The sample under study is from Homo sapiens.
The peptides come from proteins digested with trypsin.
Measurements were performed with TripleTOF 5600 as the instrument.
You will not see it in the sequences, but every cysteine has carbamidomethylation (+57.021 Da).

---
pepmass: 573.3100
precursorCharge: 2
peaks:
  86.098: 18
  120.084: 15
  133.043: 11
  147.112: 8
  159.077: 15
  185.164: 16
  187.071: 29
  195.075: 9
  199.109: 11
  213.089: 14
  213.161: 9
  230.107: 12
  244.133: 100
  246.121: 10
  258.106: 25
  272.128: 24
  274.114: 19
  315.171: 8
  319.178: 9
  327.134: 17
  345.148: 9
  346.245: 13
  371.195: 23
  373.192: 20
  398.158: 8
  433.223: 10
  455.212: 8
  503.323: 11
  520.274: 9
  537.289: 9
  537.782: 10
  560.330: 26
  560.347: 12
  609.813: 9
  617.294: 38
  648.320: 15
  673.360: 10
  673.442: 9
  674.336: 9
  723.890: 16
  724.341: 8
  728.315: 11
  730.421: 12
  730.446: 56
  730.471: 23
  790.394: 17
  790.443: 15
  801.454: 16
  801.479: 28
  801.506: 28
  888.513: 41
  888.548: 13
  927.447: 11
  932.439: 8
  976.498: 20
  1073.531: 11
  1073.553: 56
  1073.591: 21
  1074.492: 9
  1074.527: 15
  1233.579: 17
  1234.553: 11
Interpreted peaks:
- 147.112: y1
- 503.323: y5
- 560.347: y6
- 730.446: y8
- 801.479: y9
- 888.513: y10
- 187.071: b2
- 258.106: b3
- 327.134: b4-H2O
- 159.077: a2
- 86.098: immonium L/I
Peptide call: DAASAGLGSIGVK
Conf.: 0.99
Modifications: none
Precursor error: -2.9 ppm
Bond coverage: 7 of 12
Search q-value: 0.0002
From protein: Splicing factor, arginine/serine-rich 19 (SCAF1, Q9H7N4)
Observed mass: 1144.605 Da
Stretches of unproven order: D1-A2, G6-L7, S9-V12